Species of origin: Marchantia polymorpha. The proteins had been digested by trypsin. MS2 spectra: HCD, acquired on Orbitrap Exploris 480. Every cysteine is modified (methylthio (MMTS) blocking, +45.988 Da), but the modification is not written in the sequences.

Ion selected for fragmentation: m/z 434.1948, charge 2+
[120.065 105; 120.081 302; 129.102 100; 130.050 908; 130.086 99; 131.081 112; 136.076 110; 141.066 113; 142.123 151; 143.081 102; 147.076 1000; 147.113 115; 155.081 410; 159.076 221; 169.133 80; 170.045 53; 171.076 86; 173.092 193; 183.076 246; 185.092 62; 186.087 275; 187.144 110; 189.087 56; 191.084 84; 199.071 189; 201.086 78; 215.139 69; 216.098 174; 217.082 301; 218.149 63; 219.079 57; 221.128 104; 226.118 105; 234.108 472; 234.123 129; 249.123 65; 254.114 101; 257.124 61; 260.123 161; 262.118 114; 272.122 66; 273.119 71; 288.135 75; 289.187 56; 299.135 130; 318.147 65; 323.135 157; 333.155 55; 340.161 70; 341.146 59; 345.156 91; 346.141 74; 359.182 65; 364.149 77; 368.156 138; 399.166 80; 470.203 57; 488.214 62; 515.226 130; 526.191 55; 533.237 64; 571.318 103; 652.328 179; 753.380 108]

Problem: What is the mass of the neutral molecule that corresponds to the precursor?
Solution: (m/z − 1.00728) × 2 = 866.375 Da.

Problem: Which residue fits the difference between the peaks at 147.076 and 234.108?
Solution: Subtraction gives 87.032, which matches the residue mass of serine (S) (87.032).

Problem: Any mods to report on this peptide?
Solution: No, nothing to report.

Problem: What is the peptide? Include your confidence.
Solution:
1. EAANFTSQ [0.98]

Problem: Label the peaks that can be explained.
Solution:
y1: 147.076
y2: 234.108
b2: 201.086
b3: 272.122
b5: 533.237
y1-NH3: 130.050
y2-H2O: 216.098
y2-NH3: 217.082
b2-H2O: 183.076
b3-H2O: 254.114
b4-H2O: 368.156
b5-H2O: 515.226
a2: 173.092
internal-AA: 143.081
internal-TS-H2O: 171.076
internal-AN: 186.087
internal-TS: 189.087
internal-FT-CO: 221.128
internal-NF-CO: 234.123
internal-FT: 249.123
internal-AAN: 257.124
internal-NF: 262.118
internal-ANF: 333.155
Imm-F: 120.081

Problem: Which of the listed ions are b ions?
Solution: b2, b3 and b5.

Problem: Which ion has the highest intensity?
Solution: The ion observed at m/z 147.076 is y1. It represents the last residue (Q), charge 1+.

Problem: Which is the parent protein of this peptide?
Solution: isoleucine--tRNA ligase (AXG93_4689s1280, A0A176WLX9), residues 324 to 331; it is shared, with other genes numbering 11.